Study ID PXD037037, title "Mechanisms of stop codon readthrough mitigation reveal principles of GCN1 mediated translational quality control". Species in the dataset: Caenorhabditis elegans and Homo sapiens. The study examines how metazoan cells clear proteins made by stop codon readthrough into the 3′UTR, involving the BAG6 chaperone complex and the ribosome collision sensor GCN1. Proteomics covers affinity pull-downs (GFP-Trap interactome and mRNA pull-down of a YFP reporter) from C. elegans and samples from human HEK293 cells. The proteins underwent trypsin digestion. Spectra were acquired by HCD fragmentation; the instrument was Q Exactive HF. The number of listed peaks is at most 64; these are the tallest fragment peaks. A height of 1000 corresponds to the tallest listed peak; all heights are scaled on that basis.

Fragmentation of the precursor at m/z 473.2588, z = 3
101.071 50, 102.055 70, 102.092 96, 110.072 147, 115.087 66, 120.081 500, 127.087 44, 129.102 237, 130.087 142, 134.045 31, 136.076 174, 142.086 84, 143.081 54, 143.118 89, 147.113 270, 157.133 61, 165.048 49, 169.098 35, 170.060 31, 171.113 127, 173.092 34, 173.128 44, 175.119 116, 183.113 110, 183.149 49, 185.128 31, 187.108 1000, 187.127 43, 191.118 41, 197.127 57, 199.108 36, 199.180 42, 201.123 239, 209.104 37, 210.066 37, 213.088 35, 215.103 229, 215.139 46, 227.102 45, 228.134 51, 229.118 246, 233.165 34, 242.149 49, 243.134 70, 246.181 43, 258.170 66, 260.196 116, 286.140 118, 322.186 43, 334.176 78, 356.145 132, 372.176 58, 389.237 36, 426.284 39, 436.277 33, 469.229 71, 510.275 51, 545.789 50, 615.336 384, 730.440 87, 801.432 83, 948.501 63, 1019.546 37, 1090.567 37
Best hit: LDVAAFK(cm)PEELK, 0.75
Fragment ions: y1 +K at 147.113 | y2 +L at 260.196 | y3 +E at 389.237 | y5 +PE at 615.336 | y6 +K(cm) at 801.432 | y7 +F at 948.501 | y8 +A at 1019.546 | y8²⁺ at 510.275 | y9 +A at 1090.567 | y9²⁺ at 545.789 | b2 +LD at 229.118 | y1-H2O at 129.102 | y1-NH3 at 130.087 | a2 at 201.123 | int(VAA) at 242.149 | int(DVA) at 286.140 | int(PEE) at 356.145 | int(EEL) at 372.176 | int(PEEL) at 469.229 | immonium E at 102.055 | immonium F at 120.081